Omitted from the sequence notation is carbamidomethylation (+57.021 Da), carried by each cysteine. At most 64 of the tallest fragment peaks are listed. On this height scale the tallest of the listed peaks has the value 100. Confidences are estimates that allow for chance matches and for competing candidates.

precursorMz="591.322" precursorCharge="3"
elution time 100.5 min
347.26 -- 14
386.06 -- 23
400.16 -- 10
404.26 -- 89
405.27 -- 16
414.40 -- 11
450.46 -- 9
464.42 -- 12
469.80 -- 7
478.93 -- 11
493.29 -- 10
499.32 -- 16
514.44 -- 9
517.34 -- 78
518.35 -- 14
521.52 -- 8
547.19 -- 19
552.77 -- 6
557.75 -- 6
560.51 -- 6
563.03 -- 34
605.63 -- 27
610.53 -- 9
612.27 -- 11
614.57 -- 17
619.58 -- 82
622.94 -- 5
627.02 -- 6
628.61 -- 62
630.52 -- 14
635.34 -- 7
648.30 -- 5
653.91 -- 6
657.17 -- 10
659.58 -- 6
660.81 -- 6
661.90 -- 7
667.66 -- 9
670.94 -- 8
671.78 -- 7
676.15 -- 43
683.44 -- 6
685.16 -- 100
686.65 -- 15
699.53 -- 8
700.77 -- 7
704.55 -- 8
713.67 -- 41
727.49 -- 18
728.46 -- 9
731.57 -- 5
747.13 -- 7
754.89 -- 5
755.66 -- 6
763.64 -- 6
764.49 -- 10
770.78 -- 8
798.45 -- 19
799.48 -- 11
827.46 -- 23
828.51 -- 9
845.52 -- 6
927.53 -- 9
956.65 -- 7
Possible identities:
1. DVRGWLAEGGTLIGTAR - 99%
PTMs: none | Formula: C77H126N24O24 | Explained intensity: 65% | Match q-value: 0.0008 | From protein: ATP-dependent 6-phosphofructokinase (pfk1, O42938) | Observed mass: 1770.944 Da | Order not fixed by the main ion series: D1-L6, T15-R17
Annotated peaks: b13++ (685.16), y4 (404.26), b12-H2O++ (619.58), y5 (517.34), b12++ (628.61), b13-H2O++ (676.15), b14++ (713.67), b11-H2O++ (563.03), b7 (798.45), b6 (727.49), y5-H2O (499.32), y4 M+1 (405.27), y3 (347.26), y5 M+1 (518.35), y6 (630.52), b8++ (464.42), y9-H2O++ (414.40), y10-H2O++ (478.93), b6 M+1 (728.46), b8 (927.53), b10++ (521.52), y9 (845.52), y7 (731.57)

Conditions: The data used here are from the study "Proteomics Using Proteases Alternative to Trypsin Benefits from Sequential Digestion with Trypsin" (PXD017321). Origin (species): Schizosaccharomyces pombe OY26. Conditions of this sample: strain: oy26; material: whole cell lysate; extract: in-gel digest with AspN. Digestion of the proteins employed Asp-N. Instrument: LTQ Orbitrap Elite; fragmentation: CID. MS2 resolution: low (0.5 m/z tolerance).